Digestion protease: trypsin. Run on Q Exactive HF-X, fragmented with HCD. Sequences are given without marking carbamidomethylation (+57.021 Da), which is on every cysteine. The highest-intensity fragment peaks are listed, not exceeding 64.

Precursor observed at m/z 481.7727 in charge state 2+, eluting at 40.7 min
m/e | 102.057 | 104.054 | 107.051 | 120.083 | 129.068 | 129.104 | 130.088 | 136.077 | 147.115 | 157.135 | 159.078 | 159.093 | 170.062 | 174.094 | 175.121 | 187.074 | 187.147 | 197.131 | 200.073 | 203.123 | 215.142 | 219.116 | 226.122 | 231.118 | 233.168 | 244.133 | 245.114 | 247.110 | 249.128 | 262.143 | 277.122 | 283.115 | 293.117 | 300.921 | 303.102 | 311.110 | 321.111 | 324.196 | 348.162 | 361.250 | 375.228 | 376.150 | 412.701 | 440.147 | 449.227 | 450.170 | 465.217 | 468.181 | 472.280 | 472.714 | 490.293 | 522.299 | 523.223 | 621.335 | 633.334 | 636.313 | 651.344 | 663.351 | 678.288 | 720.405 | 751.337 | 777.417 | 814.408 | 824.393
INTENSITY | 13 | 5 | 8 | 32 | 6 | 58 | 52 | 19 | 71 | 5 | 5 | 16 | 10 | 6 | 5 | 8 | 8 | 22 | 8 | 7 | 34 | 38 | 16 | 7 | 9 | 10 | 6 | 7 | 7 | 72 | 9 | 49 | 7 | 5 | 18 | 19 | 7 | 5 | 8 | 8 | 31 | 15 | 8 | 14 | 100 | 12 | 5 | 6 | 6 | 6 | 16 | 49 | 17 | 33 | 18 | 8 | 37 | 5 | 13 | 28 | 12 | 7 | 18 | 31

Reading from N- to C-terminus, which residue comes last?
That is lysine (K).

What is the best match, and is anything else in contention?
EIVMETIK
Confidence in the match: very strong

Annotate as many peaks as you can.
  102.057 a1
  104.054 imm(M)
  129.104 y1-18
  130.088 y1-17
  147.115 y1
  215.142 a2
  324.196 b3-18
  361.250 y3
  472.280 y4-18
  490.293 y4
  621.335 y5
  720.405 y6
Probable co-eluting peptide: M[+15.9949]YEFLDK [z=2] - y2 262.143, b2 311.110, y3 375.228, y4 522.299, y5 651.344, y6 814.408